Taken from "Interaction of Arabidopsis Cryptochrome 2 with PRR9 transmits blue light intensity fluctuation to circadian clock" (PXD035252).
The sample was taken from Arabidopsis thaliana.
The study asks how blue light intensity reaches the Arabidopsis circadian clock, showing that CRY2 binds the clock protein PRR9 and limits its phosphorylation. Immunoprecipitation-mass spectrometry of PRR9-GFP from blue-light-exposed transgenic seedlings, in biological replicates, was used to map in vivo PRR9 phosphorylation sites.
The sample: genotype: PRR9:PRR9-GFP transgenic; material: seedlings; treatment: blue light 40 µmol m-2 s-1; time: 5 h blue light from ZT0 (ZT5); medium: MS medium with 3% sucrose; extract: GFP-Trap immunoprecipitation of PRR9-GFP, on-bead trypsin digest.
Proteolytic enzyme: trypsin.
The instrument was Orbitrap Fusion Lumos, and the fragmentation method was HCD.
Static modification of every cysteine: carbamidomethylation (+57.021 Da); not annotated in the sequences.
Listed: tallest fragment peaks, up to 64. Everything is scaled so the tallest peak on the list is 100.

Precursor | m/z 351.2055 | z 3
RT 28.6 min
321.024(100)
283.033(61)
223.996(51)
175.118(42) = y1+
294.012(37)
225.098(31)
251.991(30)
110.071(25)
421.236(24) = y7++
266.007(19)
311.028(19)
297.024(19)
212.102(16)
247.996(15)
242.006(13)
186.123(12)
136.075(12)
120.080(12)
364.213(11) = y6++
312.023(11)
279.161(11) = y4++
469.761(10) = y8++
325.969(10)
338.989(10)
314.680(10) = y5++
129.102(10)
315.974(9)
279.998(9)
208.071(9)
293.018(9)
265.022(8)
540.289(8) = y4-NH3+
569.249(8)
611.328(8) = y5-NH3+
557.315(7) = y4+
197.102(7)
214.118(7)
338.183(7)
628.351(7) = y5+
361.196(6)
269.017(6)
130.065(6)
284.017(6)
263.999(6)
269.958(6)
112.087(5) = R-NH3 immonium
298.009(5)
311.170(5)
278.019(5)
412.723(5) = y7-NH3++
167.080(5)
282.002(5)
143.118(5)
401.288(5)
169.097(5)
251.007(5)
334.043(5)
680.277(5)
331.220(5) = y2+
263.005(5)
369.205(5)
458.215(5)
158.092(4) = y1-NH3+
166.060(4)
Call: LPNVAPERR, confident, 99%
Precursor error: +1.2 ppm | Cleavages seen: 7 of 8